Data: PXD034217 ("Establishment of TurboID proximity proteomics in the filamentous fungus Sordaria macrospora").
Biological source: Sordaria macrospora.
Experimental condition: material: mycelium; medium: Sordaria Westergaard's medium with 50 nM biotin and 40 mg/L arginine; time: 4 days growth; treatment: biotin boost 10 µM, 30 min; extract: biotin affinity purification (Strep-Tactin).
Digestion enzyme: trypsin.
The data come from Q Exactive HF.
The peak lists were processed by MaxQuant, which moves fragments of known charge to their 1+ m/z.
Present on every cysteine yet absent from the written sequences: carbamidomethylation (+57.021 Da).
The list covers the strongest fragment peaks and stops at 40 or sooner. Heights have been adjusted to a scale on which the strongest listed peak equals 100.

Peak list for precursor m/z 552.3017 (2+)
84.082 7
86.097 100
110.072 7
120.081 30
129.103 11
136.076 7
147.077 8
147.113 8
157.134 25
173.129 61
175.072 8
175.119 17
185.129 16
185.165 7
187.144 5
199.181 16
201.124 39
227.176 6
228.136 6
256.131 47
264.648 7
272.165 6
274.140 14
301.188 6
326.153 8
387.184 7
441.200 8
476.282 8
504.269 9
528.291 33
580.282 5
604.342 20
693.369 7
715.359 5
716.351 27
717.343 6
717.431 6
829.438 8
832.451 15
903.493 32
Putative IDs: {"SLADIQSTIR": "99%"}
Modifications: none | Elemental formula: C46H82N14O17 | Monoisotopic mass: 1102.5982 Da | Bond coverage: 7 of 9 | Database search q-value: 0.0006 | From protein: Amidohydrolase 3 domain-containing protein (SMACR_01410, A0A8S8ZXU6) | Protein positions: 102-111 | Taxon: Sordaria macrospora | Measured neutral mass: 1102.589 Da
Ion assignments:
86.097	immonium L/I
157.134	internal LA-28
173.129	a2
175.119	y1
185.129	internal LA
201.124	b2
272.165	b3
387.184	b4
476.282	y4
604.342	y5
715.359	b7
717.431	y6
832.451	y7
903.493	y8